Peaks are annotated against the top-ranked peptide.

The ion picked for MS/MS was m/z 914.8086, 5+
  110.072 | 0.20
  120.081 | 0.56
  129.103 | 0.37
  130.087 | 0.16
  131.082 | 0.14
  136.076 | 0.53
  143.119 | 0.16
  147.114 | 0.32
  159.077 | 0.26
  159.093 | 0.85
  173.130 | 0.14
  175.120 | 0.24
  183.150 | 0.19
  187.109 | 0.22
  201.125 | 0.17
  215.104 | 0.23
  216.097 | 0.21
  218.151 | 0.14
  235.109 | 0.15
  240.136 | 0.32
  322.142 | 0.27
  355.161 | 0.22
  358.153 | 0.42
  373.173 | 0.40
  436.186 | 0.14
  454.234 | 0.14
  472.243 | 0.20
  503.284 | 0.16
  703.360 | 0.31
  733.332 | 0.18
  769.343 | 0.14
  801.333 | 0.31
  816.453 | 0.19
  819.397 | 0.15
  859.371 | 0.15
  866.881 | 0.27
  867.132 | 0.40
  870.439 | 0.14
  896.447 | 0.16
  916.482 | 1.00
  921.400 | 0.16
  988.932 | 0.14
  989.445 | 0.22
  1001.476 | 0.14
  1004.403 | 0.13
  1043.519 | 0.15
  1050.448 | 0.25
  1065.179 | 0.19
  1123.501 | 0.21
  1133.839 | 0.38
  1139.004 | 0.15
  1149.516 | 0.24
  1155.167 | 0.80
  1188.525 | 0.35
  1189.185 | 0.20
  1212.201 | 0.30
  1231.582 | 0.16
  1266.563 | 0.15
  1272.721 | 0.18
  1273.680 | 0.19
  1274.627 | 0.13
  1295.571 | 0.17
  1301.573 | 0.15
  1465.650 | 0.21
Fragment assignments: {"175.120": "y1 +R", "921.400": "y7", "1050.448": "y8 +E", "801.333": "y12^2", "988.932": "y15^2 +FLD", "1155.167": "y27^3", "159.077": "b2 +GT", "373.173": "b4 +VD", "472.243": "b5 +V", "1123.501": "y9-CH4SO", "769.343": "y12-CH4SO^2", "240.136": "b3-H2O", "355.161": "b4-H2O", "454.234": "b5-H2O", "989.445": "b18-H2O^2", "1139.004": "b21-H2O^2", "131.082": "a2", "322.142": "internal-SYA", "436.186": "internal-NSYA", "110.072": "imm H", "120.081": "imm F", "136.076": "imm Y", "159.093": "imm W"}
Candidate sequences:
1. GTVDVTNSYAVPFEEDDRDPSIWFLDHNYHESM[Oxidation]FSMFR (35%)
2. GTVDVTNSYAVPFEEDDRDPSIWFLDHNYHESMFSM[Oxidation]FR (25%)
The doubt is over which residue is modified.

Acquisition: Proteins were proteolysed with trypsin. Fragmentation technique: HCD.